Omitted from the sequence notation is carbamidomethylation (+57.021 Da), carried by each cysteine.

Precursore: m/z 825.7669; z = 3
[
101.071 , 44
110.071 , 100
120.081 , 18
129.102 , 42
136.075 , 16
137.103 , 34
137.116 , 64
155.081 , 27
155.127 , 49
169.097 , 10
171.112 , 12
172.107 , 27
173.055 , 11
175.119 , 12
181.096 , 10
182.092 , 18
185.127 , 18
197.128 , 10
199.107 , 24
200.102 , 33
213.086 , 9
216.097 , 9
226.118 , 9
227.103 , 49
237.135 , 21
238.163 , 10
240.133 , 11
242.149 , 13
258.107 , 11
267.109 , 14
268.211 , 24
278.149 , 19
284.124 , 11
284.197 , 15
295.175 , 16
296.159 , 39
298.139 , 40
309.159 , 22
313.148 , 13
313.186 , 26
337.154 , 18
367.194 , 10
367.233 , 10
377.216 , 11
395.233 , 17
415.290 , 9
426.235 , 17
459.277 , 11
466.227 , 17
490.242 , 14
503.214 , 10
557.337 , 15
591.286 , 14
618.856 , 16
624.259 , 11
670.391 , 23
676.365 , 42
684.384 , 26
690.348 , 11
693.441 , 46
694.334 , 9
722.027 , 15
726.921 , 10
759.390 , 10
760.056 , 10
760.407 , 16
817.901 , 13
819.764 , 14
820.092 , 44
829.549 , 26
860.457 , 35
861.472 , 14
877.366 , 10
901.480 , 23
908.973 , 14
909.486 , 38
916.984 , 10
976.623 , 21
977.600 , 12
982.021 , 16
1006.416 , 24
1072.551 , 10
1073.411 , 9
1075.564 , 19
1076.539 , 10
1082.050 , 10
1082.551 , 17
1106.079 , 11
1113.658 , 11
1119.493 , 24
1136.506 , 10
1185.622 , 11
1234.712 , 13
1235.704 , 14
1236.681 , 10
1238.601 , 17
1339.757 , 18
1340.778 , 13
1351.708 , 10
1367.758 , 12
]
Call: QALAEHEDELPEHFK[Label:13C(6)15N(2)]PSQLIK[Label:13C(6)15N(2)]
Confidence: secure, 99%
Lower-ranked matches: none in contention
Chemical formula: C98[13C]12H171N25[15N]4O35
Matched intensity: 44%
Cleavages seen: 11 of 20
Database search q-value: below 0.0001
Species: Homo sapiens
Neutral mass: 2474.279 Da
What each peak is: {"y_1": 155.127, "y_2": 268.211, "y_6": 693.441, "y_7": 829.549, "y_8": 976.623, "y_9": 1113.658, "y_9++": 557.337, "y_11": 1339.757, "y_11++": 670.391, "y_12++": 726.921, "y_16++": 982.021, "y_18++": 1082.050, "b_2": 200.102, "b_3": 313.186, "b_10": 1136.506, "y_1-H2O": 137.116, "b_2-H2O": 182.092, "b_3-H2O": 295.175, "b_3-NH3": 296.159, "b_4-NH3": 367.194, "b_8-NH3": 877.366, "b_9-NH3": 1006.416, "b_9-H2O++": 503.214, "b_10-NH3": 1119.493, "a_1": 101.071, "a_2": 172.107, "parent-H2O+++": 819.764, "parent-NH3+++": 820.092, "int. PSQ": 313.148, "int. PSQL": 426.235, "Imm-H": 110.071, "Imm-F": 120.081, "y_18++ isotope": 1082.551}

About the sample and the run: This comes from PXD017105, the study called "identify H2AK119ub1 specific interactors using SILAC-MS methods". The sample under study is from Homo sapiens. The sample: strain: HEK293T; material: nuclear extract pull-down; extract: mononucleosome pull-down, in-gel digest; bait: H2AK119ub1 mononucleosome and unmodified H2A mononucleosome mixed. Protein cleavage by trypsin. Fragmentation: HCD; instrument: Q Exactive.